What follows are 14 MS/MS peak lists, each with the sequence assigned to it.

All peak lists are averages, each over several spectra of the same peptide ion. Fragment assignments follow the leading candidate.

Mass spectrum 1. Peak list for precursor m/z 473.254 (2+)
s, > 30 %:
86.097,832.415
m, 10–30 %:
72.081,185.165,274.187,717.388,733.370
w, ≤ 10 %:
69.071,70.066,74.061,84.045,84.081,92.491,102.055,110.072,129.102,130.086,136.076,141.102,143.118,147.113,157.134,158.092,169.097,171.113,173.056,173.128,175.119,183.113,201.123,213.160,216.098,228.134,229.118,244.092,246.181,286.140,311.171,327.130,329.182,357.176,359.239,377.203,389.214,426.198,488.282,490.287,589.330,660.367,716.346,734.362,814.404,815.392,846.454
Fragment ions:
- imm V, 72.081
- imm T, 74.061
- imm L/I, 86.097
- y1-NH3, 158.092
- int(N[Deamidated]G), 173.056
- y1, 175.119
- a2, 201.123
- b2, 229.118
- int(N[Deamidated]GA), 244.092
- y2, 274.187
- b3, 286.140
- a4, 329.182
- b4, 357.176
- y3, 389.214
- y4, 488.282
- y5, 589.330
- y6, 660.367
- y7, 717.388
- y8-H2O, 814.404
- y8-NH3, 815.392
- y8, 832.415
Peptide matches:
1) IN[Deamidated]GATVDVR (0.99)

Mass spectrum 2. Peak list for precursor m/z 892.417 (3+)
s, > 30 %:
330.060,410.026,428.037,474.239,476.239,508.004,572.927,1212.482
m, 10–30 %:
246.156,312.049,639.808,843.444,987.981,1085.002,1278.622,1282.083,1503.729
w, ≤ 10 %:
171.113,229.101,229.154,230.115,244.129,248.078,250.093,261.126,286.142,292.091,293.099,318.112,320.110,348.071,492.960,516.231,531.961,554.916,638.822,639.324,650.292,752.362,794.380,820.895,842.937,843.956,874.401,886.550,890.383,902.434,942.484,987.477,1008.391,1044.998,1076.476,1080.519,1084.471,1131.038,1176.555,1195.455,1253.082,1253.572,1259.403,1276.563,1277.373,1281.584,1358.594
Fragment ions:
- b2, 171.113
- y2, 246.156
- b3, 286.142
- b5, 516.231
- y13^2, 752.362
- y14^2, 820.895
- y15^2, 902.434
- y8, 942.484
- y17^2, 987.477
- y17^2 iso1, 987.981
- y18^2, 1044.998
- y19^2, 1080.519
- y20^2, 1131.038
- y22^2, 1253.082
- y22^2 iso1, 1253.572
- y23^2, 1281.584
- y23^2 iso1, 1282.083
- y13, 1503.729
Peptide matches:
1) IGDETADGIYHPTEFSPLSHFDAR (0.90)

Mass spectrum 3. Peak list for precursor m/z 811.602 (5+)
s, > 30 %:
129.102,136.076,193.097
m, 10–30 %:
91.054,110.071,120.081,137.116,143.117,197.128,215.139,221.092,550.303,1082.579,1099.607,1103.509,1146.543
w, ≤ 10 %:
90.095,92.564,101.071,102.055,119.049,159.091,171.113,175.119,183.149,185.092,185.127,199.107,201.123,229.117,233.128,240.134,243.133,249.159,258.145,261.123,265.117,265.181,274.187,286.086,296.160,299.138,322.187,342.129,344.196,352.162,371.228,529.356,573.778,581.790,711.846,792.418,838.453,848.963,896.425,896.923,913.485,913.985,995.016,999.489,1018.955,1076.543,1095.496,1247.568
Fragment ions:
- imm Q, 101.071
- imm E, 102.055
- imm H, 110.071
- imm F, 120.081
- imm Y, 136.076
- y1, 175.119
- int(EV-CO), 201.123
- int(EI-CO), 215.139
- int(EV), 229.117
- int(PY-CO), 233.128
- b2-H2O, 240.134
- int(EI), 243.133
- b2, 258.145
- int(PY), 261.123
- int(TY), 265.117
- y4^2, 265.181
- y2, 274.187
- int(PDE), 342.129
- int(HVD), 352.162
- b3, 371.228
- y4, 529.356
- y9^2, 550.303
- b10^2, 581.790
- b12^2, 711.846
- y13^2, 792.418
- y14^2, 848.963
- y15^2, 913.485
- y15^2 iso1, 913.985
- y16^2, 995.016
- y17^2, 1076.543
- y9-NH3, 1082.579
- y9, 1099.607
Peptide matches:
1) KEIPDEVHVDPYLCTYYYEINNQKPPFNDVRVR (0.90)

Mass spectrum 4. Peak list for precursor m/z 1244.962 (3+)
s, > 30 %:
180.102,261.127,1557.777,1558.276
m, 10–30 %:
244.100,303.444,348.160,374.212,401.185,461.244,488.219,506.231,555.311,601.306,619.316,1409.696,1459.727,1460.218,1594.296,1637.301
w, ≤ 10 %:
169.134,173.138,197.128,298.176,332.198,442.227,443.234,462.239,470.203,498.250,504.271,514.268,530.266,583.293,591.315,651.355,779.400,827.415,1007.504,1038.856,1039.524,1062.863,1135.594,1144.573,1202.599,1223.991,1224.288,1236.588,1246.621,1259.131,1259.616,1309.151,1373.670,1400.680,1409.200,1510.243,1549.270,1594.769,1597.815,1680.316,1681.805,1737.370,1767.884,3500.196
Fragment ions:
- b2-CH4SO, 197.128
- b2, 261.127
- int(PVT), 298.176
- y3, 332.198
- int(M[Oxidation]IS), 348.160
- b3, 374.212
- b4-H2O, 443.234
- b4, 461.244
- int(PVTAE), 498.250
- y5, 504.271
- b5-H2O, 530.266
- b6-CH4SO, 555.311
- a6, 591.315
- b6-H2O, 601.306
- b6, 619.316
- y6, 651.355
- y7, 779.400
- y9, 1007.504
- y10, 1135.594
- y21^2, 1144.573
- y24^2, 1309.151
- y25^2, 1373.670
- y26-NH3^2, 1400.680
- y26^2, 1409.200
- y26^2 iso1, 1409.696
- y27^2, 1459.727
- y27^2 iso1, 1460.218
- y29-NH3^2, 1549.270
- y29^2, 1557.777
- y29^2 iso1, 1558.276
- y32^2, 1680.316
Peptide matches:
1) IM[Oxidation]ISSAPVTAETLDSASYLGLSC[Carbamidomethyl]TIKEVQFTAGQK (0.90)

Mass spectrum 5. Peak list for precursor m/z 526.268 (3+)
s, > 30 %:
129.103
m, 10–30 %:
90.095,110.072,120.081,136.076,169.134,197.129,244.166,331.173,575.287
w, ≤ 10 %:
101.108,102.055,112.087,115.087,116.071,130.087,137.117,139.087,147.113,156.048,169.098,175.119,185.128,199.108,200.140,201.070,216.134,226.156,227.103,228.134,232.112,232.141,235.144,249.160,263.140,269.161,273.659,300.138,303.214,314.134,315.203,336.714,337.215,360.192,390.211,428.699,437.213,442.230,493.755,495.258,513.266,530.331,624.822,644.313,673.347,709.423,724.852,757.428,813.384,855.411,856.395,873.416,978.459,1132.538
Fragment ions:
- a1, 101.108
- imm R-NH3, 112.087
- imm Y, 136.076
- y1, 175.119
- b2, 232.112
- y4^2, 273.659
- int(CPV), 300.138
- y5^2, 331.173
- int(PVY), 360.192
- y3, 390.211
- y7-NH3^2, 428.699
- y7^2, 437.213
- y8^2, 493.755
- y9^2, 575.287
- y10^2, 624.822
- y5-NH3, 644.313
- y11^2, 673.347
- y12^2, 724.852
- y7-H2O, 855.411
- y7-NH3, 856.395
- y7, 873.416
- y9-NH3, 1132.538
Peptide matches:
1) KCPVYLPDDRTNR (0.99)

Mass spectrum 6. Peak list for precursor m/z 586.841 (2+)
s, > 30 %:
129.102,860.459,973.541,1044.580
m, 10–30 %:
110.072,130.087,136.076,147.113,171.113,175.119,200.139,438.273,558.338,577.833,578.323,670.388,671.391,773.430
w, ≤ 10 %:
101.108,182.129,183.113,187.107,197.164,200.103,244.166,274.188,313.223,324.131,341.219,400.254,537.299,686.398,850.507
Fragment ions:
- a1, 101.108
- y1, 175.119
- b2-H2O, 182.129
- b2-NH3, 183.113
- b2, 200.139
- b3, 313.223
- b4, 400.254
- y5, 558.338
- precursor-H2O^2, 577.833
- precursor-NH3^2, 578.323
- y6, 686.398
- y7, 773.430
- y8, 860.459
- y9, 973.541
- y10, 1044.580
Peptide matches:
1) KALSSQQLAAR (0.99)

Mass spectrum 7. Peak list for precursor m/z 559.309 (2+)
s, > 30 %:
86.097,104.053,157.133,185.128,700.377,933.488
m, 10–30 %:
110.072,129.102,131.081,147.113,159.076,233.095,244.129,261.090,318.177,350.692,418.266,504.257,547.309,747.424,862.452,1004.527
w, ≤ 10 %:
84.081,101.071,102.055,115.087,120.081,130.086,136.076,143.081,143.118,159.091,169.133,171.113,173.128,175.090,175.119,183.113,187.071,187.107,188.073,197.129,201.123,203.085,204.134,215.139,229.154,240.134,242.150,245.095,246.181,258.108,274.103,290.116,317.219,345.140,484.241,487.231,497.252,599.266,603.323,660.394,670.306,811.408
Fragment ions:
- imm K-NH3, 84.081
- imm L/I, 86.097
- imm E, 102.055
- int(AA-CO), 115.087
- y1-H2O, 129.102
- y1-NH3, 130.086
- int(AA), 143.081
- int(AV-CO), 143.118
- y1, 147.113
- a2, 157.133
- int(AD-CO), 159.076
- int(AV), 171.113
- int(SI-CO), 173.128
- int(SI-H2O), 183.113
- b2, 185.128
- int(AD), 187.071
- int(SI), 201.123
- y2-NH3, 229.154
- y2, 246.181
- int(AAD), 258.108
- int(ADS), 274.103
- y3, 317.219
- int(AADS), 345.140
- y4, 418.266
- y5, 547.309
- y6, 660.394
- y7, 747.424
- y8, 862.452
- y9, 933.488
- y10, 1004.527
Peptide matches:
1) IAADSIETAVK (0.99)

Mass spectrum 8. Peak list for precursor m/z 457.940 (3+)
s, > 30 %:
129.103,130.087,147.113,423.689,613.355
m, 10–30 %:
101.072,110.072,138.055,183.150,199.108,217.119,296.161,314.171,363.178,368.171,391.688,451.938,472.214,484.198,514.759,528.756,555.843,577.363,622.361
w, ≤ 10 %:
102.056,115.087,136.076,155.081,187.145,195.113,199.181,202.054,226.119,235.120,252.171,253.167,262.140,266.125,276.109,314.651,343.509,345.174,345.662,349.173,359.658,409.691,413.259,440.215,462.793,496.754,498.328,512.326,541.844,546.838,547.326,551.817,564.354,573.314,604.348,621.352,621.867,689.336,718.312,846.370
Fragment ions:
- imm Q, 101.072
- y1-H2O, 129.103
- y1-NH3, 130.087
- y1, 147.113
- b2-NH3, 253.167
- y2, 262.140
- y3, 349.173
- b7^2, 413.259
- precursor-H2O^3, 451.938
- b8^2, 462.793
- b9^2, 512.326
- b10-H2O^2, 546.838
- y10^2, 551.817
- b10^2, 555.843
- b11-H2O^2, 604.348
- b11^2, 613.355
- y11-NH3^2, 621.352
Peptide matches:
1) IRTLQGRVVSDK (0.99)

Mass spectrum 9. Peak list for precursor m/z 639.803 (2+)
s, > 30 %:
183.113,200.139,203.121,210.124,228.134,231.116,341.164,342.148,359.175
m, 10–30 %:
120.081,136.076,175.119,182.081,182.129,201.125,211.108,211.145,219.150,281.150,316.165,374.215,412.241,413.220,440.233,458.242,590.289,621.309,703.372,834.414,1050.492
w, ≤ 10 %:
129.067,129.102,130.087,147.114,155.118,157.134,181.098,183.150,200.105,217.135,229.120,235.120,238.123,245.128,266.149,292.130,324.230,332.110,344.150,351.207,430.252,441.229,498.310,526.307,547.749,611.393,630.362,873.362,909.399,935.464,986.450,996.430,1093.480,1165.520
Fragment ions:
- y1, 175.119
- a2, 201.125
- b2-H2O, 211.108
- b2, 229.120
- b3, 344.150
- y3, 374.215
- y5, 590.289
- y6, 703.372
- y7, 834.414
- y8, 935.464
- y9, 1050.492
- y10, 1165.520
Peptide matches:
1) IDDTMLTDAQR (0.90)

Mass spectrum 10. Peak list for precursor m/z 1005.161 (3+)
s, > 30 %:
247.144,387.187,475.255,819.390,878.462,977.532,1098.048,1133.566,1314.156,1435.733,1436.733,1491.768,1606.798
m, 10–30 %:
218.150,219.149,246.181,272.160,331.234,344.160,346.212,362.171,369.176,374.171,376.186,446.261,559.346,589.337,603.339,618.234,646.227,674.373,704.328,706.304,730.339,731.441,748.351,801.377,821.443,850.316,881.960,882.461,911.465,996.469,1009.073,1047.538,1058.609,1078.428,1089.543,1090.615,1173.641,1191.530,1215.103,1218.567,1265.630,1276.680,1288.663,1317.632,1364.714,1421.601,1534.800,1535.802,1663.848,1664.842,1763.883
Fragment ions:
- y2, 218.150
- b3, 272.160
- y3, 331.234
- int(PTY-H2O), 344.160
- int(PTY), 362.171
- b4-H2O, 369.176
- int(PFE), 374.171
- int(FDI), 376.186
- b4, 387.187
- y4, 446.261
- y5, 559.346
- y6, 674.373
- int(PFESKN[Deamidated]), 704.328
- b7-H2O, 730.339
- b7, 748.351
- b8-H2O, 801.377
- b8, 819.390
- y7, 821.443
- y8, 878.462
- y17^2, 911.465
- y9, 977.532
- y20-NH3^2, 1089.543
- y10, 1090.615
- y20^2, 1098.048
- y21^2, 1133.566
- y22^2, 1215.103
- y23^2, 1265.630
- y12, 1276.680
- y24^2, 1314.156
- y14, 1491.768
- y15, 1606.798
Peptide matches:
1) IGTDPTYAPFESKN[Deamidated]SQGELVGFDIDLAK (0.99)

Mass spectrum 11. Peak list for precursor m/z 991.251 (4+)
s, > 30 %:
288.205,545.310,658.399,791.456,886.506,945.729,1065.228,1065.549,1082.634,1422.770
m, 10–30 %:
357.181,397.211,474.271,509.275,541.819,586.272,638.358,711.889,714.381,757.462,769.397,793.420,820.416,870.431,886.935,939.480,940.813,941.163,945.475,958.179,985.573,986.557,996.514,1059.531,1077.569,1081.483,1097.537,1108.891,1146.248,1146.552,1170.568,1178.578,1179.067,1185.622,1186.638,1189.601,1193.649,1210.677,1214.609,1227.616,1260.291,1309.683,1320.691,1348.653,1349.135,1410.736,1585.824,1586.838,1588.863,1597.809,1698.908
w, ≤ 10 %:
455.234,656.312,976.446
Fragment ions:
- y2, 288.205
- int(DLQ), 357.181
- b4, 397.211
- y4, 474.271
- y10^2, 541.819
- y5, 545.310
- b6, 638.358
- y6, 658.399
- y13^2, 711.889
- y7, 757.462
- b7, 769.397
- y14^2, 793.420
- y8, 886.506
- y25^3, 940.813
- y25^3 iso1, 941.163
- y9, 985.573
- y28^3, 1065.228
- y28^3 iso1, 1065.549
- y10, 1082.634
- y29^3, 1108.891
- y21^2, 1185.622
- y11-NH3, 1193.649
- y11, 1210.677
- y32^3, 1227.616
- y23-H2O^2, 1309.683
- y25^2, 1410.736
- y13, 1422.770
- y14, 1585.824
- y14 iso1, 1586.838
- y15, 1698.908
Peptide matches:
1) IAPDLQMPFEPSHENMANLKLYPDQPVEVLAADLR (0.99)

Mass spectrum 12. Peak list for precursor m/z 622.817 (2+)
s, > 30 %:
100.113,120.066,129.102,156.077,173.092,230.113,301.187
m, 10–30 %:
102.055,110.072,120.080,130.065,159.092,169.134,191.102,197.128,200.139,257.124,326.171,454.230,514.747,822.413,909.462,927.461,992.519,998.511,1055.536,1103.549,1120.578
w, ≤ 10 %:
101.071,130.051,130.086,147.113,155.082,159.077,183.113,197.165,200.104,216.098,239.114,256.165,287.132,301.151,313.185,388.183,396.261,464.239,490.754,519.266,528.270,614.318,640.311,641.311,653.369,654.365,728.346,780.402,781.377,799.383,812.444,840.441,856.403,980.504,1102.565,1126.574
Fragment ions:
- imm Q, 101.071
- y1-H2O, 102.055
- y1, 120.066
- imm W, 159.092
- y2-H2O, 173.092
- b2-NH3, 183.113
- y2, 191.102
- int(AGA), 200.104
- b2, 200.139
- int(SAG), 216.098
- y3-H2O, 230.113
- int(SAGA), 287.132
- y4-H2O, 301.151
- int(PVE), 326.171
- y5-H2O, 388.183
- b4, 396.261
- int(PVEQ), 454.230
- int(PVEQW), 640.311
- b6, 653.369
- b7-NH3, 822.413
Peptide matches:
1) KAPVEQWSAGAT (0.90)

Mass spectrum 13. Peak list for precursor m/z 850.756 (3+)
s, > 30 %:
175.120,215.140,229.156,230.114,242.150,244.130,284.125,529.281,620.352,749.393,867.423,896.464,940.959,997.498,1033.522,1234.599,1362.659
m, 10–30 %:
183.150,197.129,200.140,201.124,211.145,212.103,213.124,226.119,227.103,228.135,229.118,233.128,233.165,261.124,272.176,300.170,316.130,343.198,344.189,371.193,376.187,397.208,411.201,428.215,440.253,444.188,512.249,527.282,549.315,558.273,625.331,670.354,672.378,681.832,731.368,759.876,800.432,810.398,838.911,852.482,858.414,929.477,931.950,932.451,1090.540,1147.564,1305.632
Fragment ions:
- y1, 175.120
- int(VGA), 228.135
- b3, 242.150
- int(WL-CO), 272.176
- int(WL), 300.170
- int(EW), 316.130
- a4, 343.198
- b4, 371.193
- int(GAEW), 444.188
- y5, 549.315
- y6, 620.352
- b6, 670.354
- y13^2, 681.832
- y14^2, 731.368
- y7, 749.393
- y15^2, 759.876
- y16^2, 810.398
- y17^2, 838.911
- y18-H2O^2, 858.414
- y18^2, 867.423
- y8, 896.464
- y19-H2O^2, 931.950
- y19-NH3^2, 932.451
- y19^2, 940.959
- y20^2, 997.498
- y9, 1033.522
- y21^2, 1090.540
- y10, 1147.564
- y11, 1234.599
- y12, 1305.632
- y13, 1362.659
Peptide matches:
1) IGAEWLFGGTGVGASNHFEAGGFIR (0.99)

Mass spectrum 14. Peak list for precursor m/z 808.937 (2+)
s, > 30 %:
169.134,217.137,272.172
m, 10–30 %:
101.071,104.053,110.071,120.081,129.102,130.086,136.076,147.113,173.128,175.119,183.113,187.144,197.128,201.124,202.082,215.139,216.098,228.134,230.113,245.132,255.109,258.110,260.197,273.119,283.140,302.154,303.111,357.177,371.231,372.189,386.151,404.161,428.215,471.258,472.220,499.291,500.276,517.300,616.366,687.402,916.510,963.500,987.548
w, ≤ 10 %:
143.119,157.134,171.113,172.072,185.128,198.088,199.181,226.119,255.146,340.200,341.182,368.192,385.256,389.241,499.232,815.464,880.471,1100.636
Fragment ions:
- imm Q, 101.071
- imm M, 104.053
- y1-H2O, 129.102
- y1-NH3, 130.086
- y1, 147.113
- a2, 217.137
- b2, 245.132
- int(GNT-H2O), 255.109
- y2, 260.197
- int(GNT), 273.119
- b3, 302.154
- int(MGN), 303.111
- int(VQE), 357.177
- y3-H2O, 371.231
- int(ATQA), 372.189
- y3, 389.241
- int(MGNT), 404.161
- int(AVQE), 428.215
- b5-H2O, 499.232
- y4-H2O, 499.291
- y4-NH3, 500.276
- y4, 517.300
- y5, 616.366
- y6, 687.402
- y7, 815.464
- y8, 916.510
- y9, 987.548
- y10, 1100.636
Peptide matches:
1) IMGNTLATQAVQEIK (0.99)

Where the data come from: Sampled organism(s): Escherichia coli. The method of fragmentation was HCD.